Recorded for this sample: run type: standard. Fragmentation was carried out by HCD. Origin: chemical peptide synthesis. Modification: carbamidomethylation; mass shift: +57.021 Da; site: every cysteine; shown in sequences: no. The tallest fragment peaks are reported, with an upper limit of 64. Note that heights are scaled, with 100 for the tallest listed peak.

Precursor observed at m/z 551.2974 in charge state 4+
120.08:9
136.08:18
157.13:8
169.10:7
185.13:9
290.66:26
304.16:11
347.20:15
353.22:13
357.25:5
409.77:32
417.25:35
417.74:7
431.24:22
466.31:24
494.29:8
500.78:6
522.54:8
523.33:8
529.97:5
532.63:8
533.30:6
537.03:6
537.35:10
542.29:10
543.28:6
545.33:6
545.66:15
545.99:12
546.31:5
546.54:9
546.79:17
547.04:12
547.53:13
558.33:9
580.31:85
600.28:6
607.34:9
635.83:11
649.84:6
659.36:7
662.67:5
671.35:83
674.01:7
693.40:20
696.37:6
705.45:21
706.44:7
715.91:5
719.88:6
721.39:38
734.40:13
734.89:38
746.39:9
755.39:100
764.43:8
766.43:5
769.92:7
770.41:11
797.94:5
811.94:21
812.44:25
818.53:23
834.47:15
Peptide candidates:
1. DHSFIATIARSAAPAIYLER (0.99)
PTMs: none | Formula: C99H156N28O29 | Monoisotopic mass: 2201.1593 Da | Precursor error: +0.5 ppm | Backbone bonds with an ion: 12 of 19 | Neutral mass: 2201.160 Da | Residues the ladder does not order: H2-I5, A9-A12, E19-R20
Fragment annotation: 755.39 -> b15²⁺; 580.31 -> y4; 671.35 -> b13²⁺; 417.25 -> y3; 290.66 -> y4²⁺; 812.44 -> b16²⁺ 13C; 431.24 -> y7²⁺; 811.94 -> b16²⁺; 693.40 -> y5; 136.08 -> immonium Y; 546.79 -> p-H2O⁴⁺; 347.20 -> y5²⁺; 547.04 -> p-NH3⁴⁺; 304.16 -> y2; 635.83 -> b12²⁺; 558.33 -> internal PAIYL; 120.08 -> immonium F; 185.13 -> internal IA; 746.39 -> b15-H2O²⁺; 764.43 -> y6; 157.13 -> internal IA-CO; 169.10 -> internal AP; 659.36 -> y12²⁺; 696.37 -> y19³⁺; 719.88 -> b14²⁺; 600.28 -> b5; 766.43 -> y14²⁺; 715.91 -> y13²⁺